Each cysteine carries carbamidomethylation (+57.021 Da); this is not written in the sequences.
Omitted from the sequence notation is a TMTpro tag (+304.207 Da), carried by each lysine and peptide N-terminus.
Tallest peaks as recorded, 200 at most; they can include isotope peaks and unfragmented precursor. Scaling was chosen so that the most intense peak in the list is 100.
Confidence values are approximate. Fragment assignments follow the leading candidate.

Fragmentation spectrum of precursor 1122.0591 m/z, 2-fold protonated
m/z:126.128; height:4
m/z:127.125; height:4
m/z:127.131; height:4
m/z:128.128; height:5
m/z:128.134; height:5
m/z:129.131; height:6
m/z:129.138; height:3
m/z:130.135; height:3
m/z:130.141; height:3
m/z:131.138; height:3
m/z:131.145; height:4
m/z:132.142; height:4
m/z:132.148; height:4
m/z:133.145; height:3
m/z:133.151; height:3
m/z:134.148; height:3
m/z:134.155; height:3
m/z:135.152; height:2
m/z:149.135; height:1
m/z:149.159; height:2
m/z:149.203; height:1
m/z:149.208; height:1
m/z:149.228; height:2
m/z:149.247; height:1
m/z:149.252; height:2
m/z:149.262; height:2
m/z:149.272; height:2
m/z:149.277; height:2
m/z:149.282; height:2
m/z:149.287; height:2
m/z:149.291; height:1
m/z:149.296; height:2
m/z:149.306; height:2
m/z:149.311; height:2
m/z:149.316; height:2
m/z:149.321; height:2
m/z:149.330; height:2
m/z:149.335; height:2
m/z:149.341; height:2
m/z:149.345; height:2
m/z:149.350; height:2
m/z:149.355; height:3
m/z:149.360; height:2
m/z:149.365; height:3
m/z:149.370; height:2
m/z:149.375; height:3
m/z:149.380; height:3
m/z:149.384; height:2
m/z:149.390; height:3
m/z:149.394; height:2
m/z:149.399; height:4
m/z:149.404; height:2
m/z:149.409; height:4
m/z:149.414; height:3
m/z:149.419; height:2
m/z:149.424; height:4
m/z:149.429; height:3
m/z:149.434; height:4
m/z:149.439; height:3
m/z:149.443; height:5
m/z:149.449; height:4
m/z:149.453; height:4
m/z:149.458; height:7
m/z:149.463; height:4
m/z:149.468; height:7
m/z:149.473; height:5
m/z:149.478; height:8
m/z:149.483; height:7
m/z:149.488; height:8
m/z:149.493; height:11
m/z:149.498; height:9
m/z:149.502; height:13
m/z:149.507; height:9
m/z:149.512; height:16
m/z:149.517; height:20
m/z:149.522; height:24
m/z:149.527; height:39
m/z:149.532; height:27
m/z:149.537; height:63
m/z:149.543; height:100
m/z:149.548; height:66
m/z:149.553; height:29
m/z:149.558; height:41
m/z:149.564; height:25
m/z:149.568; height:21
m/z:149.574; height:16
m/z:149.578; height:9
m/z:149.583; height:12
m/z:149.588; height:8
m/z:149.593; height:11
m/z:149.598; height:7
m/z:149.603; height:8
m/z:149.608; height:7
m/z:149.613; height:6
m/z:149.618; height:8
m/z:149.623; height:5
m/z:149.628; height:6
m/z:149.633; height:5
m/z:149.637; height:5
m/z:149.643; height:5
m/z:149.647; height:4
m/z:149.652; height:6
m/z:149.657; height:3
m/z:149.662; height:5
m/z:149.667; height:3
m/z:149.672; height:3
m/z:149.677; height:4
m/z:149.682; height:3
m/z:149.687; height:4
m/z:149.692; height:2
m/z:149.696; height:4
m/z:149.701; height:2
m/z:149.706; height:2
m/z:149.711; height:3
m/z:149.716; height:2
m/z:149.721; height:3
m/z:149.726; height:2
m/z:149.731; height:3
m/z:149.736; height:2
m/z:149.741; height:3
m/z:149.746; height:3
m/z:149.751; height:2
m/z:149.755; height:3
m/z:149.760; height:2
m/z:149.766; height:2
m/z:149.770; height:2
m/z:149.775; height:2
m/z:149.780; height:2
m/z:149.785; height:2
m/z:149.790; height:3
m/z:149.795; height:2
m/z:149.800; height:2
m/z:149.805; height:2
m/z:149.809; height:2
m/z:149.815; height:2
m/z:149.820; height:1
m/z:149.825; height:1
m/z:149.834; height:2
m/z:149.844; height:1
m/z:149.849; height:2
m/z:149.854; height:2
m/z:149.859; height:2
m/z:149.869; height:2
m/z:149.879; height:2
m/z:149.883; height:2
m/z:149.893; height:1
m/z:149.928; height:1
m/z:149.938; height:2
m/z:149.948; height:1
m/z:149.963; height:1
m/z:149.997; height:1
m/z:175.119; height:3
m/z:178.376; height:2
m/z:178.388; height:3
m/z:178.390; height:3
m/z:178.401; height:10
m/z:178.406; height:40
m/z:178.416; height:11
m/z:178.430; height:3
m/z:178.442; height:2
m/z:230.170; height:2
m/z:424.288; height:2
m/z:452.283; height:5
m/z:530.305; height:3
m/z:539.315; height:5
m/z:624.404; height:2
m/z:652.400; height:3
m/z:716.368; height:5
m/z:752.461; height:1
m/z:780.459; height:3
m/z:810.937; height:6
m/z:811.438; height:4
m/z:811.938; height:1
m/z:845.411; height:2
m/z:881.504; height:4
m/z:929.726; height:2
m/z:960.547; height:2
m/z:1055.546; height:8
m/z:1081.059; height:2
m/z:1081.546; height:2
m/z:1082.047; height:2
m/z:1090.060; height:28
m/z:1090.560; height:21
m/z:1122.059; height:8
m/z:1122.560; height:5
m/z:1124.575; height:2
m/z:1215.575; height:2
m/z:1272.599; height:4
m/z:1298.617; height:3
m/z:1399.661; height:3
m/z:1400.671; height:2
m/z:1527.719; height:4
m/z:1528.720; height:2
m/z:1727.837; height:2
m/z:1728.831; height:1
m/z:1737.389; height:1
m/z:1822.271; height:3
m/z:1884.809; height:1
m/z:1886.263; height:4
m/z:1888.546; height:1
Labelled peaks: y1 (175.119), y5 (530.305), y7 (716.368), y8 (845.411), y10 (1055.546), y11 (1215.575), b1 (452.283), b2 (539.315), b3 (652.400), b4 (780.459), b5 (881.504), y12-CH4SO (1298.617), y13-CH4SO (1399.661), y14-CH4SO (1527.719), y16-CH4SO (1727.837), b7-CH4SO (1124.575), a1 (424.288), a3 (624.404), a4 (752.461), parent-CH4SO 2+ (1090.060), parent 2+ (1122.059), reporter (126.128), reporter (127.125), reporter (127.131), reporter (128.128), reporter (128.134), reporter (129.131), reporter (129.138), reporter (130.135), reporter (130.141), reporter (131.138), reporter (131.145), reporter (132.142), reporter (132.148), reporter (133.145), reporter (133.151), reporter (134.148), reporter (134.155), reporter (135.152), parent-CH4SO 2+ M+1 (1090.560), parent 2+ M+1 (1122.560), y13-CH4SO M+1 (1400.671), y14-CH4SO M+1 (1528.720), y16-CH4SO M+1 (1728.831)
ID: FSIQTM[+15.9949]CPIEGEGNIAR, good
Modifications: oxidation on M6; Elemental formula: C89[13C]7H156N24[15N]2O31S2; Bonds covered: 11 of 16; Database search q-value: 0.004; Taxon: Homo sapiens; Observed mass: 2242.104 Da

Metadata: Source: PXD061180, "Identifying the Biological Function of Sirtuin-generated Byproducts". Organism of origin: Homo sapiens. The sample: strain: HCT116; material: cell lysate; extract: soluble fraction after 48-58 °C heat gradient; multiplexed treatments: water control, O-acetyl-ADP-ribose, ADP-ribose, nicotinamide, NAD, AMP (1 mM each). The digest was prepared with trypsin. Data were collected with HCD fragmentation on Orbitrap Fusion Lumos.